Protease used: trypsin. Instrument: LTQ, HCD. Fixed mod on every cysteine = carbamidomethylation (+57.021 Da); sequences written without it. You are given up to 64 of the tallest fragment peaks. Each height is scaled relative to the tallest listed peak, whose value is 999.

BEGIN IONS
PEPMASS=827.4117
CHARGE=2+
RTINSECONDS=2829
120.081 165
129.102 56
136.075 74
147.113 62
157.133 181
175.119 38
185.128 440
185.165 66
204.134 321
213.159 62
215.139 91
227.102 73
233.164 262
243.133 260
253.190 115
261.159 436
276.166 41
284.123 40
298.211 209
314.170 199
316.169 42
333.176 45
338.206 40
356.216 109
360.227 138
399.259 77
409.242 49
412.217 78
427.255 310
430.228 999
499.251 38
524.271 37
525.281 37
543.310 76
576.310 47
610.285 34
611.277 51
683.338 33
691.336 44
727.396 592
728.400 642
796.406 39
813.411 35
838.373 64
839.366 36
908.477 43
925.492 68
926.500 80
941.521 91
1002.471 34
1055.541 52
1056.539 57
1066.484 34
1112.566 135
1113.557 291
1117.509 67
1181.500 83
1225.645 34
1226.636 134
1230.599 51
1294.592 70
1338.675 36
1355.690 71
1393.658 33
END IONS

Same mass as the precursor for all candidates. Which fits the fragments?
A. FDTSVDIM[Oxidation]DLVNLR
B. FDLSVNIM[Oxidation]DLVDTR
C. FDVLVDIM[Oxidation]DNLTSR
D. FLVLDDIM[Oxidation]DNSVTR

Candidate D. Match counts for b and y ions: 1 for A, 2 for B, 1 for C and 11 for D.

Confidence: 0.99
What each peak is: 120.08 [Imm-F], 175.12 [y1], 233.16 [a2], 261.16 [b2], 276.17 [y2], 360.23 [b3], 576.31 [y5], 691.34 [y6], 838.37 [y7], 1066.48 [y9], 1117.51 [y10-CH4SO], 1181.50 [y10], 1230.60 [y11-CH4SO], 1294.59 [y11], 1393.66 [y12]